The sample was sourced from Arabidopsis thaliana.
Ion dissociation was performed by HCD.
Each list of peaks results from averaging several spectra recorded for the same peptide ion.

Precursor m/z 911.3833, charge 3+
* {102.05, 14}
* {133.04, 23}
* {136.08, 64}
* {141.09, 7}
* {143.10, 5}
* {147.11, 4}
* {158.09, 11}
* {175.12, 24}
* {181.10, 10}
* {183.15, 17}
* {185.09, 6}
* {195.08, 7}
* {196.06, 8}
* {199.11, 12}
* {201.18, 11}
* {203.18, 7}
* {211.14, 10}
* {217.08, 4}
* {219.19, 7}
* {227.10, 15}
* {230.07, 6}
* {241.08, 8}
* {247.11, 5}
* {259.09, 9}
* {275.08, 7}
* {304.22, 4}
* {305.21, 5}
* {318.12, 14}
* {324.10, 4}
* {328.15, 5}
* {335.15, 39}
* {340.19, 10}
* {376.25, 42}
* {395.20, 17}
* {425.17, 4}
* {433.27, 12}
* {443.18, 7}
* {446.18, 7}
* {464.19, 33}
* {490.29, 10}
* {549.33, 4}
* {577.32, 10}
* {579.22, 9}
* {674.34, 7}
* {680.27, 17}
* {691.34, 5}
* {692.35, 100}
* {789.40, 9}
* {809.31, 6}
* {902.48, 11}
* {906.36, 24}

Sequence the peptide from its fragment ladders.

The 3+ precursor ion, m/z 911.3833, has neutral mass 2731.128 Da.

y series, read from the C-terminus, beginning at water plus a proton (19.018):
y1 175.12: +156.10 = R
y ion 335.15: +160.03 = a gap (could be C + G, in either order)
y ion 464.19: +129.04 = E
y ion 579.22: +115.03 = D
y ion 680.27: +101.05 = T
y ion 809.31: +129.04 = E
y ion 906.36: +97.05 = P
Taking the last y ion from MH+ leaves 1825.78 = an unread stretch

b series | from N-terminus | start H+ (1.007):
b1 376.25: +375.24 = A with the terminal +304.21
b2 433.27: +57.02 = G
b3 490.29: +57.02 = G
b4 577.32: +87.03 = S
b5 692.35: +115.03 = D
b6 789.40: +97.05 = P
b7 902.48: +113.08 = L/I

Given the precursor mass, the b ion at 902.48 and the y ion at 906.36 break bonds that are 924.30 apart: an unread stretch

Putting the steps together: (+304.21)-AGGSDPL{924.30}PETDE{160.03}R. This is not a full sequence. Mass does not tell L from I, so L stands for either.

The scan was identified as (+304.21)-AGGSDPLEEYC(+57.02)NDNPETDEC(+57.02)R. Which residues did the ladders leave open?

- EEYC(+57.02)NDN: calculated 924.292, observed 924.30
- C(+57.02): calculated 160.031, observed 160.03
Total: 2731.128 Da calculated, 2731.128 Da from the precursor.

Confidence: confident, 99%
Annotated peaks: 102.05 = imm. E; 133.04 = imm. C(cam); 136.08 = imm. Y; 158.09 = y1-NH3; 175.12 = y1; 183.15 = PL-CO internal; 199.11 = PE-CO internal; 211.14 = PL internal; 217.08 = TD internal; 227.10 = PE internal; 230.07 = ND internal; 241.08 = EE-H2O internal; 259.09 = EE internal; 275.08 = C(+57.02)N internal; 305.21 = whole tag; 318.12 = y2-NH3; 324.10 = YC(+57.02) internal; 328.15 = PET internal; 335.15 = y2; 340.19 = PLE internal; 376.25 = b1; 433.27 = b2; 443.18 = PETD internal; 446.18 = y3-H2O; 464.19 = y3; 490.29 = b3; 549.33 = a4; 577.32 = b4; 579.22 = y4; 674.34 = b5-H2O; 680.27 = y5; 692.35 = b5; 789.40 = b6; 809.31 = y6; 902.48 = b7; 906.36 = y7